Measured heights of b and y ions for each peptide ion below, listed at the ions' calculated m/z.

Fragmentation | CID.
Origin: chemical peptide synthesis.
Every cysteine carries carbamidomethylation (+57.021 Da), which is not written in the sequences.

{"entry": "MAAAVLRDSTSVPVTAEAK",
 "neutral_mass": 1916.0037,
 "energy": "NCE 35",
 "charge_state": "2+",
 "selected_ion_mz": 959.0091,
 "mz_array": [347.193,418.230,444.228,519.277,557.312,601.814,602.806,699.874,713.413,715.398,737.399,750.398,785.917,786.933,814.467,822.452,828.440,850.438,857.970,885.956,893.489,901.499,915.472,1002.547,1016.519,1089.579,1103.551,1202.620,1204.606,1299.673,1360.707,1398.741,1473.791,1499.789,1570.826,1699.868,1770.906],
 "intensity_array": [0.010,0.020,0.020,0.070,0.010,0.010,0.010,0.020,0.040,0.510,0.020,0.010,0.010,0.010,0.060,0.020,0.110,0.020,0.040,0.040,0.020,0.060,0.080,0.030,0.060,0.080,0.080,1.000,0.050,0.020,0.020,0.170,0.020,0.050,0.090,0.150,0.060],
 "annotation": ["y_3","y_4","b_5","y_5","b_6","b_12^2+","y_12^2+","b_14^2+","b_7","y_7","y_14^2+","b_15^2+","b_16^2+","y_15^2+","y_8","y_16^2+","b_8","b_17^2+","y_17^2+","b_18^2+","y_18^2+","y_9","b_9","y_10","b_10","y_11","b_11","b_12","y_12","b_13","y_13","b_14","y_14","b_15","b_16","b_17","b_18"]}

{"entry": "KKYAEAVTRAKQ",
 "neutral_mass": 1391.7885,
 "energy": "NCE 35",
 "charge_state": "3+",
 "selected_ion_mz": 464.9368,
 "mz_array": [147.076,257.197,346.208,351.716,387.235,395.727,420.261,451.756,487.275,502.310,559.819,568.807,603.357,620.340,623.867,632.854,691.377,702.426,773.463],
 "intensity_array": [0.050,0.020,0.020,0.030,0.170,0.030,0.010,0.030,0.040,0.020,0.210,0.530,0.100,0.050,0.770,1.000,0.010,0.040,0.020],
 "annotation": ["y_1","b_2","y_3","y_6^2+","y_7^2+","b_7^2+","b_3","y_8^2+","y_9^2+","y_4","b_10^2+","y_10^2+","y_5","b_5","b_11^2+","y_11^2+","b_6","y_6","y_7"]}

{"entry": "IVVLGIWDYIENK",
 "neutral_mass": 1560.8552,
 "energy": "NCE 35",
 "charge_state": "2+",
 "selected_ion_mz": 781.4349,
 "mz_array": [261.156,312.228,390.198,425.312,482.334,503.282,595.418,625.824,666.346,675.359,724.893,896.524,967.452,1059.587,1080.536,1137.557,1172.671,1250.642,1301.714,1349.710,1415.757],
 "intensity_array": [0.080,0.200,0.200,0.160,0.280,0.160,0.560,0.080,0.200,0.520,0.240,0.120,1.000,0.160,0.200,0.720,0.240,0.240,0.120,0.240,0.120],
 "annotation": ["y_2","b_3","y_3","b_4","b_5","y_4","b_6","y_10^2+","y_5","y_11^2+","y_12^2+","b_8","y_7","b_9","y_8","y_9","b_10","y_10","b_11","y_11","b_12"]}

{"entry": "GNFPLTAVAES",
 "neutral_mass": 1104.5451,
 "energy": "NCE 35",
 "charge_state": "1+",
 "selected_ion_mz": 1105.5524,
 "mz_array": [529.277,577.283,630.325,701.362,787.420,800.430,871.467,934.488,1000.510,1048.531],
 "intensity_array": [0.010,0.050,0.060,0.190,0.340,0.590,0.490,0.150,1.000,0.010],
 "annotation": ["b_5","y_6","b_6","b_7","y_8","b_8","b_9","y_9","b_10","y_10"]}

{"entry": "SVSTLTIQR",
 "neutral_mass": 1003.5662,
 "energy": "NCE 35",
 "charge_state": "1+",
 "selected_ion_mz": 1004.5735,
 "mz_array": [303.178,375.187,416.262,488.271,517.309,589.319,630.393,702.403,731.441,818.473,830.462,917.541],
 "intensity_array": [0.162,0.081,0.406,0.216,1.000,0.406,0.865,0.189,0.784,0.567,0.108,0.162],
 "annotation": ["y_2","b_4","y_3","b_5","y_4","b_6","y_5","b_7","y_6","y_7","b_8","y_8"]}

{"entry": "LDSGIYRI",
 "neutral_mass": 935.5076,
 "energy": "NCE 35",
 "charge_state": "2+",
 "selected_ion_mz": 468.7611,
 "mz_array": [229.118,288.203,316.150,354.706,373.172,403.214,412.219,451.266,486.256,564.350,621.372,649.319,708.404,805.420,823.431],
 "intensity_array": [0.400,0.100,0.090,0.340,0.070,0.210,0.030,1.000,0.180,0.140,0.200,0.040,0.880,0.130,0.090],
 "annotation": ["b_2","y_2","b_3","y_6^2+","b_4","b_7^2+","y_7^2+","y_3","b_5","y_4","y_5","b_6","y_6","b_7","y_7"]}

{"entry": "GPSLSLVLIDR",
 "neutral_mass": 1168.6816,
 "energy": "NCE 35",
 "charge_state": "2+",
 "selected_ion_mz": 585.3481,
 "mz_array": [175.119,242.114,290.146,355.198,403.230,442.230,508.311,516.314,555.314,556.837,615.382,654.382,728.466,767.466,815.499,880.550,928.583,995.577,1015.615],
 "intensity_array": [0.042,0.062,0.198,0.125,0.552,0.083,0.062,0.781,0.260,0.115,0.802,0.260,0.479,0.292,1.000,0.188,0.125,0.052,0.167],
 "annotation": ["y_1","b_3","y_2","b_4","y_3","b_5","y_9^2+","y_4","b_6","y_10^2+","y_5","b_7","y_6","b_8","y_7","b_9","y_8","b_10","y_9"]}

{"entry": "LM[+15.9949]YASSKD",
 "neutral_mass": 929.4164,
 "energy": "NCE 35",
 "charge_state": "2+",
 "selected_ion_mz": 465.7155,
 "mz_array": [261.127,262.140,349.172,399.197,409.173,424.190,436.204,495.227,507.241,582.259,669.291,670.304,797.386,817.340],
 "intensity_array": [0.180,0.040,0.040,0.110,0.070,0.100,0.120,0.060,0.160,0.030,0.070,1.000,0.030,0.070],
 "annotation": ["b_2","y_2","y_3","b_7^2+","y_7^2+","b_3","y_4","b_4","y_5","b_5","b_6","y_6","b_7","y_7"]}

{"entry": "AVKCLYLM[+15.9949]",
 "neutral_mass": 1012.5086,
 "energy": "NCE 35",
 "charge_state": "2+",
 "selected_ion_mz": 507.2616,
 "mz_array": [166.053,171.113,279.137,299.208,422.209,424.739,442.201,459.238,471.743,555.285,572.323,715.315,735.386,843.410,848.470],
 "intensity_array": [0.270,0.140,0.530,0.040,0.060,0.040,0.780,0.060,0.070,0.070,0.660,0.330,0.640,1.000,0.640],
 "annotation": ["y_1","b_2","y_2","b_3","y_6^2+","b_7^2+","y_3","b_4","y_7^2+","y_4","b_5","y_5","b_6","y_6","b_7"]}